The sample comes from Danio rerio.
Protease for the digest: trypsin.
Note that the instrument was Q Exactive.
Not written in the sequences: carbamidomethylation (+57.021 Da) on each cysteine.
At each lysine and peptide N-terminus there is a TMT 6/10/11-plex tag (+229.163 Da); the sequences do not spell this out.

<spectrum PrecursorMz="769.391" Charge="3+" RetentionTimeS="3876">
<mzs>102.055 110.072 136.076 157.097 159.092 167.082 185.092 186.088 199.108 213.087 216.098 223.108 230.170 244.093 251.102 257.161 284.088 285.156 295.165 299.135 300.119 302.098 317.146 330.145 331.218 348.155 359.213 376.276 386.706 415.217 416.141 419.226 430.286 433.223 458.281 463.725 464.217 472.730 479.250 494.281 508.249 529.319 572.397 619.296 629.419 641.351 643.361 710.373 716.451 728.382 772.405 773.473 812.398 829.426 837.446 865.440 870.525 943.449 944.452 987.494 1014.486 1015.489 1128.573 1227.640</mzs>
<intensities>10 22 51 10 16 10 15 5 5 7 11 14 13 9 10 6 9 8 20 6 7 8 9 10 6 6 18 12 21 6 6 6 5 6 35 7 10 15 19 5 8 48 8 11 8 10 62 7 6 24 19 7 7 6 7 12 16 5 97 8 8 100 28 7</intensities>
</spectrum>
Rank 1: EVANEGDALVAGGVSQTPSYL
Probability: 99%
Not ruled out: none in contention
Elemental formula: C97[13C]4H161N24[15N]O36
Cleavages seen: 12 of 20
Protein match: Betaine--homocysteine S-methyltransferase 1 (bhmt, Q32LQ4)
Residues: 104-124
Taxon: Danio rerio
Specificity: one end was not made by the enzyme
Residues whose order the peaks leave open: A11-T17, P18-S19, Y20-L21
Assignments:
  102.055 imm. E
  136.076 imm. Y
  157.097 internal GV
  167.082 internal PS-H2O
  185.092 internal PS
  186.088 internal AN
  199.108 internal TP
  216.098 internal SQ
  223.108 internal SY-CO
  230.170 intact tag
  244.093 internal NE
  251.102 internal SY
  284.088 internal EGD-H2O
  285.156 internal VAN
  295.165 y2
  299.135 internal SQT-H2O
  302.098 internal EGD
  317.146 internal SQT
  330.145 internal PSY-H2O
  331.218 a1
  348.155 internal PSY
  359.213 b1
  416.141 internal NEGD
  430.286 a2
  458.281 b2
  479.250 y4
  529.319 b3
  643.361 b4
  772.405 b5
  812.398 b6-NH3
  829.426 b6
  944.452 b7
  987.494 a8
  1015.489 b8
  1128.573 b9
  1227.640 b10